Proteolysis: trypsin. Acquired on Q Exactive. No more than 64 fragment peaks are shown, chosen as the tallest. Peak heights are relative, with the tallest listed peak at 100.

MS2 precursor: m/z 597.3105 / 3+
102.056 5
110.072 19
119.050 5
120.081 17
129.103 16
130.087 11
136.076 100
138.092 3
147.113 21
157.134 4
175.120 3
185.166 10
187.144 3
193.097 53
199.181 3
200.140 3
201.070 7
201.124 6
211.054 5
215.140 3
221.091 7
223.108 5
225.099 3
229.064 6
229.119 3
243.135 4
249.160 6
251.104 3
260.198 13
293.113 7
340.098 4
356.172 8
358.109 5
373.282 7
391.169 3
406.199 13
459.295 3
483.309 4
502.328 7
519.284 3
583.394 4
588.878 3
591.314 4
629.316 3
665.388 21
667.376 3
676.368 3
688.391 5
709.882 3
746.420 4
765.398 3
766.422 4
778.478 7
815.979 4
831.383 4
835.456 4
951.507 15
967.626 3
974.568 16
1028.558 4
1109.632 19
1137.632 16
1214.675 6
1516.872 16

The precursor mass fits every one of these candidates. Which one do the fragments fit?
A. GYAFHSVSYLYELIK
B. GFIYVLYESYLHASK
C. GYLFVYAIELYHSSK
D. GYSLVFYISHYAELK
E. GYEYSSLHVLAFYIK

Candidate A: GYAFHSVSYLYELIK.

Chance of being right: 0.99
Marked peaks: y1 = 147.113; y2 = 260.198; y3 = 373.282; y3(2+) = 187.144; y4 = 502.328; y5 = 665.388; y6 = 778.478; y8 = 1028.558; y10 = 1214.675; y11(2+) = 676.368; b2 = 221.091; y1-18 = 129.103; y1-17 = 130.087; y9-18 = 1109.632; b8-18 = 831.383; a2 = 193.097; parent-18(3+) = 591.314; internal-EL-28 = 215.140; internal-SY-28 = 223.108; internal-HS = 225.099; internal-EL = 243.135; internal-SY = 251.104; internal-YE = 293.113; internal-AFH = 356.172; internal-LYE = 406.199; internal-LYEL = 519.284; imm E = 102.056; imm H = 110.072; imm F = 120.081; imm Y = 136.076